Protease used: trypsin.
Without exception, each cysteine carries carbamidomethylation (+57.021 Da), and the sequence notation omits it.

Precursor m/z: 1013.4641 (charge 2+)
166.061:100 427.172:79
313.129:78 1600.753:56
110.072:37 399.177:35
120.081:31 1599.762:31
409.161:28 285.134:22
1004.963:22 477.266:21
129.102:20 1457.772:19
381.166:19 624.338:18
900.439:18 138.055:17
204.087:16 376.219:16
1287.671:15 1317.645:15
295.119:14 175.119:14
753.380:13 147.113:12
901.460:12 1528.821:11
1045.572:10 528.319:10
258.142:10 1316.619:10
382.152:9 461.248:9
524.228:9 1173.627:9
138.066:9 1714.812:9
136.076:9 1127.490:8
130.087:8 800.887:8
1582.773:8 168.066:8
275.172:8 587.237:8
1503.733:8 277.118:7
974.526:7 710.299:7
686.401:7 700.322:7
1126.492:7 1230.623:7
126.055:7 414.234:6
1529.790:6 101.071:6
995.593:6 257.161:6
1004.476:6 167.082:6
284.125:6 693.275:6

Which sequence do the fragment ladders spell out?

The neutral mass of the precursor (m/z 1013.4641, 2+) is 2024.914 Da.

y series, C-terminal end first, starting from the mass of water plus a proton (19.018):
y1 147.113: +128.095 = K
y2 275.172: +128.059 = Q
y3 376.219: +101.047 = T
y4 477.266: +101.047 = T
y5 624.338: +147.072 = F
y6 753.380: +129.042 = E
y7 900.439: +147.059 = F
y 1316.619: +416.180 = an unresolved gap
From the last y ion to the whole peptide (MH+): 709.30 = an unresolved gap

b series (read from the N-terminus; start 1.007, a proton):
b1 166.061: +165.054 = H with the terminal +27.99
b2 313.129: +147.068 = F
b3 427.172: +114.043 = N
b4 524.228: +97.056 = P
b 710.299: +186.071 = possibly W, or A + D, or E + G
b 1126.492: +416.193 = an unresolved gap

These singly charged ions give only part of the sequence: (+27.99)-HFNP<gap 186.071><gap 416.193>FEFTTQK.

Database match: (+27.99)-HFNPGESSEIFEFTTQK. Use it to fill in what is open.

186.071 = GE (calculated 186.064)
416.193 = SSEI (calculated 416.191)
The peptide's calculated mass is 2024.912 Da.

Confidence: probable
Assignments: 101.071 [Q immonium], 110.072 [H immonium], 120.081 [F immonium], 129.102 [y1-H2O], 130.087 [y1-NH3], 138.066 [a1], 147.113 [y1], 166.061 [b1], 257.161 [y2-H2O], 258.142 [y2-NH3], 275.172 [y2], 277.118 [FE internal], 284.125 [PGE internal], 285.134 [a2], 295.119 [b2-H2O], 313.129 [b2], 376.219 [y3], 399.177 [a3], 409.161 [b3-H2O], 427.172 [b3], 477.266 [y4], 524.228 [b4], 624.338 [y5], 693.275 [b6-NH3], 710.299 [b6], 753.380 [y6], 900.439 [y7], 1004.476 [p-H2O^2], 1004.963 [p-NH3^2], 1126.492 [b10], 1127.490 [b10+i], 1316.619 [y11], 1599.762 [y14], 1600.753 [y14+i]